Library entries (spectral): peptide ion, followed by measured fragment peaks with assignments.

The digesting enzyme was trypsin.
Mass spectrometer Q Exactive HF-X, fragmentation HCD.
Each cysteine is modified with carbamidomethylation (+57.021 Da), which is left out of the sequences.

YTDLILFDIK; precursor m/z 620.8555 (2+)
119.051, 57
120.083, 137 <imm. F>
129.104, 76 <y1-H2O>
130.088, 37 <y1-NH3>
133.088, 128
136.078, 999 <imm. Y>
147.115, 125 <y1>
173.131, 26
175.089, 20
177.115, 40
187.147, 18
191.120, 44
192.104, 410
199.184, 38 <internal LI-CO>
200.204, 35
201.126, 65 <internal DL-CO>
202.089, 50
217.086, 30 <internal TD>
219.117, 29
227.178, 68 <internal LI>
229.122, 75 <internal DL>
230.084, 27
235.111, 20
237.127, 545 <a2>
242.190, 25 <y2-H2O>
247.111, 81 <b2-H2O>
260.200, 253 <y2>
261.164, 24 <internal LF>
265.122, 211 <b2>
277.158, 22
300.953, 41
330.170, 90 <internal TDL>
342.206, 143 <internal DLI>
362.138, 177 <b3-H2O>
369.097, 19
375.230, 143 <y3>
376.190, 129 <internal LFD>
380.150, 288 <b3>
415.263, 18
419.006, 19
443.257, 55 <internal TDLI>
448.215, 23
455.292, 82 <internal DLIL>
461.283, 36
465.239, 99 <a4>
489.278, 94 <internal ILFD>
493.235, 95 <b4>
522.299, 204 <y4>
556.336, 19
574.370, 19
578.329, 22 <a5>
602.363, 90
603.358, 27
606.323, 28 <b5>
635.385, 336 <y5>
717.390, 54
748.470, 264 <y6>
861.556, 130 <y7>
862.547, 52
906.534, 33
976.584, 361 <y8>
1077.631, 154 <y9>
1087.610, 21
1257.665, 20
How sure: high, 99%

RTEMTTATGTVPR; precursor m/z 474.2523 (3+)
104.055, 67 <imm. M>
129.104, 328
130.088, 200
136.078, 68
145.099, 154
147.115, 380
173.094, 72
175.121, 66 <y1>
185.168, 999
187.147, 52
213.163, 297
217.140, 60
226.122, 82
230.154, 70
246.185, 45
255.149, 76 <y2-NH3>
258.149, 44 <internal GTV>
272.175, 116 <y2>
275.211, 66
303.180, 51
306.681, 66 <y6-H2O^2+>
342.203, 88 <y7-H2O^2+>
342.665, 93
351.669, 52 <b6-H2O^2+>
371.245, 64 <y3>
387.204, 132 <b3>
424.259, 206
432.226, 64
433.739, 59
457.226, 48
462.243, 49
464.794, 75
465.293, 81
465.732, 46
472.295, 87 <y4>
489.344, 64
490.347, 65
511.304, 54 <y5-H2O>
513.330, 50
518.244, 92 <b4>
529.317, 238 <y5>
595.291, 187
601.284, 85 <b5-H2O>
604.373, 69
605.382, 132
612.356, 62 <y6-H2O>
619.295, 69 <b5>
630.367, 175 <y6>
670.354, 45
683.397, 139 <y7-H2O>
694.362, 54
700.411, 70
701.409, 215 <y7>
702.308, 107
715.385, 44
716.411, 119
720.345, 94 <b6>
733.420, 346
734.422, 968
772.486, 148
774.380, 98
791.382, 90 <b7>
800.484, 175
847.509, 269
How sure: high, 99%

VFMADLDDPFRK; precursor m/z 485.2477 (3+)
104.055, 50 <imm. M>
118.088, 334
120.083, 262 <imm. F>
123.028, 30
129.104, 22 <y1-H2O>
130.070, 17
136.077, 18
139.023, 100
147.115, 15 <y1>
157.136, 17
173.131, 24
175.093, 56
175.121, 18
183.115, 20
183.152, 23
185.131, 11
200.142, 111
201.126, 31
203.088, 32
203.120, 48
211.057, 48
211.147, 14
219.152, 176 <a2>
228.137, 30
229.121, 16
233.168, 22
247.148, 60 <b2>
251.124, 69
274.174, 28 <y4^2+>
279.120, 32
300.942, 32
318.116, 72 <internal MAD>
344.150, 12 <internal DLD>
350.077, 17
367.083, 305
368.086, 999
369.080, 102
375.206, 17
385.093, 25
385.261, 32
386.097, 74
403.207, 11
415.189, 12 <internal ADLD>
419.248, 26
422.134, 24
438.157, 23
439.160, 489
440.153, 55
445.746, 24 <y7^2+>
503.260, 34 <y8^2+>
516.305, 37
538.780, 56 <y9^2+>
547.343, 179 <y4>
604.300, 75 <y10^2+>
662.368, 50 <y5>
663.374, 119
677.833, 19 <y11^2+>
758.461, 20
777.399, 59 <y6>
786.438, 17
787.471, 12
890.485, 33 <y7>
1005.511, 60 <y8>
1076.554, 60 <y9>
How sure: high, 99%

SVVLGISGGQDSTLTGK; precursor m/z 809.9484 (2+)
102.057, 34
110.073, 90
120.083, 187
129.104, 86 <y1-H2O>
130.088, 52 <y1-NH3>
136.078, 135
147.115, 108 <y1>
159.115, 42 <a2>
175.122, 26
187.110, 132 <b2>
197.132, 29
201.090, 66
204.137, 46 <y2>
225.126, 39
241.158, 25
243.137, 74
268.169, 26 <b3-H2O>
270.185, 26 <internal VLG>
286.180, 202 <b3>
300.945, 46
305.186, 31 <y3>
309.185, 999
314.174, 33
339.207, 27
354.170, 107
414.276, 62
438.276, 66 <b5-H2O>
439.264, 44
456.288, 70 <b5>
467.258, 71
476.290, 38
575.358, 26
587.292, 35
596.297, 61
632.811, 32
667.359, 36 <y14^2+>
748.380, 30
776.401, 38
777.406, 38
792.368, 30
804.389, 61
805.397, 62
813.386, 191
814.392, 241
906.469, 36 <y9>
932.519, 34
950.446, 44
951.447, 70
963.488, 111 <y10>
976.498, 29
977.015, 37
977.504, 43
1021.484, 32
1022.487, 64
1050.521, 210 <y11>
1145.536, 29
1151.527, 43
1163.603, 45 <y12>
1175.618, 42
1220.625, 136 <y13>
1304.678, 36
1308.608, 64
1333.714, 46 <y14>
1471.658, 28
How sure: high, 99%